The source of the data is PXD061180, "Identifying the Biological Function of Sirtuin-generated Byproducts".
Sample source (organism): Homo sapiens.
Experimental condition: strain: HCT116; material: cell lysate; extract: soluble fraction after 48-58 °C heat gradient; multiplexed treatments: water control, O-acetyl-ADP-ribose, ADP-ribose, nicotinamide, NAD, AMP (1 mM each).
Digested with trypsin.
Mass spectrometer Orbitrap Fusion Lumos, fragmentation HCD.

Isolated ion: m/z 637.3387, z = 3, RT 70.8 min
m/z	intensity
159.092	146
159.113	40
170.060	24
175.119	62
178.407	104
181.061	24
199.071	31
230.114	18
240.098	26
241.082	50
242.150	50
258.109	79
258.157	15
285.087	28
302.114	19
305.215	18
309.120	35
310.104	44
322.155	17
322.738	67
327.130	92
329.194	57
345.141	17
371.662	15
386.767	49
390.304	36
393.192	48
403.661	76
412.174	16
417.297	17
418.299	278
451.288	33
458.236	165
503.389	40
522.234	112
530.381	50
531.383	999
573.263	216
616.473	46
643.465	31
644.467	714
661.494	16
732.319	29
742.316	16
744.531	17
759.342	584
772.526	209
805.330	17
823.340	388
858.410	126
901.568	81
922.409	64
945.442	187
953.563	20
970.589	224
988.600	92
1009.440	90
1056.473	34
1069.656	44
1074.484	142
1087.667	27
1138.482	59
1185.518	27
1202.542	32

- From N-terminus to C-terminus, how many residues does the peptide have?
  A total of 13 residues.

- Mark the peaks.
  immonium W at 159.092; y1 at 175.119; int. QE-CO at 230.114; int. QE-H2O at 240.098; int. IQ at 242.150; int. QE at 258.109; y2-CH4SO at 258.157; int. WD at 302.114; intact tag at 305.215; y2 at 322.155; int. QES-H2O at 327.130; y3-CH4SO at 329.194; int. QES at 345.141; a1 at 390.304; y3 at 393.192; y6-NH3++ at 403.661; y6++ at 412.174; b1 at 418.299; y4-CH4SO at 458.236; a2 at 503.389; y4 at 522.234; b2 at 531.383; y5-CH4SO at 573.263; a3 at 616.473; b3 at 644.467; a4 at 744.531; y6-CH4SO at 759.342; b4 at 772.526; y6-H2O at 805.330; y6 at 823.340; y7-CH4SO at 858.410; b5 at 901.568; y7 at 922.409; y8-CH4SO at 945.442; b6-H2O at 970.589; b6 at 988.600; y8 at 1009.440; b7-H2O at 1069.656; y9-CH4SO at 1074.484; b7 at 1087.667; y9 at 1138.482; y10-CH4SO at 1202.542

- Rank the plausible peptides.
  (tmtpro)-LLIQESVWDEAM(ox)R
Estimated probability: 0.99
Not ruled out: none

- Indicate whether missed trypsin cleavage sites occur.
  Count: 0.

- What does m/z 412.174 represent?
  What appears at m/z 412.174 is y6++, namely the last 6 residues (WDEAMR), charge 2+.

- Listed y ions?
  y1, y2, y3, y4, y6, y7, y8 and y9.

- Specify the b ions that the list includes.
  b1, b2, b3, b4, b5, b6 and b7.